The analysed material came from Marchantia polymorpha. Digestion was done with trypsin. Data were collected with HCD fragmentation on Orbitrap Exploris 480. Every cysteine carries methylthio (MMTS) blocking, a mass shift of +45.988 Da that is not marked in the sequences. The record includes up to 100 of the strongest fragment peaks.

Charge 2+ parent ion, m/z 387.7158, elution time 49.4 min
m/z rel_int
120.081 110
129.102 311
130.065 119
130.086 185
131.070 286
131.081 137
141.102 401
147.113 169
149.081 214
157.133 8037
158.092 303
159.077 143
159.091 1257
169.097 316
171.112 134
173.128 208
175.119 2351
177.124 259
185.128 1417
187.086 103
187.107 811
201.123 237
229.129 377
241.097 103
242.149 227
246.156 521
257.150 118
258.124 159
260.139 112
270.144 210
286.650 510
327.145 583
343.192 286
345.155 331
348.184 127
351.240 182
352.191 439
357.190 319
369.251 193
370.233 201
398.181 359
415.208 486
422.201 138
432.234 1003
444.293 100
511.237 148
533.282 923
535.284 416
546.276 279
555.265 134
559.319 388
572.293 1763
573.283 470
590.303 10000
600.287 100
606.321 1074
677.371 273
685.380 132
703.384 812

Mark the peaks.
175.12 → y1
246.16 → y2
432.23 → y3
533.28 → y4
590.30 → y5
703.38 → y6
185.13 → b2
242.15 → b3
158.09 → y1-NH3
229.13 → y2-NH3
415.21 → y3-NH3
572.29 → y5-H2O
286.65 → y5-H2O^2
685.38 → y6-H2O
157.13 → a2
131.08 → int GT-CO
159.08 → int GT
171.11 → int LG
258.12 → int WA
327.15 → int GTW-H2O
345.16 → int GTW
159.09 → imm(W)

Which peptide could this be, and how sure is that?
ALGTWAR (confidence 0.99)

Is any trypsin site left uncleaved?
Missed sites: 0.